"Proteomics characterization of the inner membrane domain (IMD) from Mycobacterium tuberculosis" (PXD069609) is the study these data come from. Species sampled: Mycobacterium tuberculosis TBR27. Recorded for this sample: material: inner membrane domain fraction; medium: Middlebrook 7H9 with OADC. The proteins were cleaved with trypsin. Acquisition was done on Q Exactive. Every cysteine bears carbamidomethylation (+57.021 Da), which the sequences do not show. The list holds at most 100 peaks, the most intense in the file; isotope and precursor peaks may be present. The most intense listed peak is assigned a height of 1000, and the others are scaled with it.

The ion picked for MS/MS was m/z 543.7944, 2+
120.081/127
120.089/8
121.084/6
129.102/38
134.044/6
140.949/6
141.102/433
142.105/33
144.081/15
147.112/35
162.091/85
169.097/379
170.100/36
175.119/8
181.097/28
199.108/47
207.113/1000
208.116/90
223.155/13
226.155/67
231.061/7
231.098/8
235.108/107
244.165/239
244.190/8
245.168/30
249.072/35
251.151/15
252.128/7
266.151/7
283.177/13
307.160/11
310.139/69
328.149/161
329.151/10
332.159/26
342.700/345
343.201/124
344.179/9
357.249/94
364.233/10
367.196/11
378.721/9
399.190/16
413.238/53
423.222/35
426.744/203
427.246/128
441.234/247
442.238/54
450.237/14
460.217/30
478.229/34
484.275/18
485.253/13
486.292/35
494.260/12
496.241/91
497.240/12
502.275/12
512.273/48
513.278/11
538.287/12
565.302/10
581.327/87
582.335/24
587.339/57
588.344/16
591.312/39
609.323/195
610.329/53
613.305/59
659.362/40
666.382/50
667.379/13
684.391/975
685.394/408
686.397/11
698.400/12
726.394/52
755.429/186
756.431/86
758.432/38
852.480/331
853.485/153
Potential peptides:
1. SFPAPTELPK	high, 99%
PTMs: none
Theoretical neutral mass: 1085.5757 Da
Backbone bonds with an ion: 8 of 9
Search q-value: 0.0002
Precursor neutral mass: 1085.574 Da
Residues whose order the peaks leave open: S1-F2
Peak identities: 120.081 = F immonium, 121.084 = F immonium+i, 129.102 = y1-H2O, 141.102 = int PA-CO, 142.105 = int PA-CO+i, 147.112 = y1, 169.097 = int PA, 170.100 = int PA+i, 181.097 = int PT-H2O, 199.108 = int PT, 207.113 = a2, 208.116 = a2+i, 226.155 = y2-H2O, 231.098 = int TE, 235.108 = b2, 244.165 = y2, 245.168 = y2+i, 266.151 = int PAP, 310.139 = int PTE-H2O, 328.149 = int PTE, 329.151 = int PTE+i, 332.159 = b3, 342.700 = y6^2, 343.201 = y6^2+i, 344.179 = int TEL, 357.249 = y3, 367.196 = int PAPT, 399.190 = int APTE, 426.744 = y8^2, 427.246 = y8^2+i, 441.234 = int PTEL, 442.238 = int PTEL+i, 486.292 = y4, 496.241 = int PAPTE, 497.240 = int PAPTE+i, 538.287 = int PTELP, 587.339 = y5, 588.344 = y5+i, 609.323 = int PAPTEL, 610.329 = int PAPTEL+i, 666.382 = y6-H2O, 667.379 = y6-H2O+i, 684.391 = y6, 685.394 = y6+i, 686.397 = y6+2i, 755.429 = y7, 756.431 = y7+i, 852.480 = y8, 853.485 = y8+i